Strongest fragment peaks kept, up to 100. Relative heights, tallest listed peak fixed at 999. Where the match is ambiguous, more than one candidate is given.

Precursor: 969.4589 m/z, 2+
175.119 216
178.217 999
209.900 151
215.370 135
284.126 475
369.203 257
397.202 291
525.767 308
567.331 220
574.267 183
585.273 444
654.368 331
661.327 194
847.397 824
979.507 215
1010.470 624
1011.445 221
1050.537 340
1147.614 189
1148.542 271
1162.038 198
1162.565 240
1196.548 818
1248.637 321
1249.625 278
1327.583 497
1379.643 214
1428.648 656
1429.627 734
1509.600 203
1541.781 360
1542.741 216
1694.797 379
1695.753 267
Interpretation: GPELLTMW[Oxidation]FGESEGNVR
Reliability: 55%
Next best: GPELLTM[Oxidation]WFGESEGNVR (prob. 45%)
Same sequence; the site is what is uncertain.
Matched peaks (first sequence): y8 at 847.397; y10 at 1196.548; y12 at 1428.648; y11 at 1327.583; b3 at 284.126; b4 at 397.202; b10 at 1148.542; y1 at 175.119; y6 at 661.327

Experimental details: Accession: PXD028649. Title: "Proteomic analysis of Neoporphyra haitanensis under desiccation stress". The sample was sourced from Pyropia haitanensis. Experimental condition: material: thalli; treatment: hydrated (control). Enzymatic digestion was performed using trypsin. Recorded with HCD fragmentation (instrument: Orbitrap Fusion Lumos).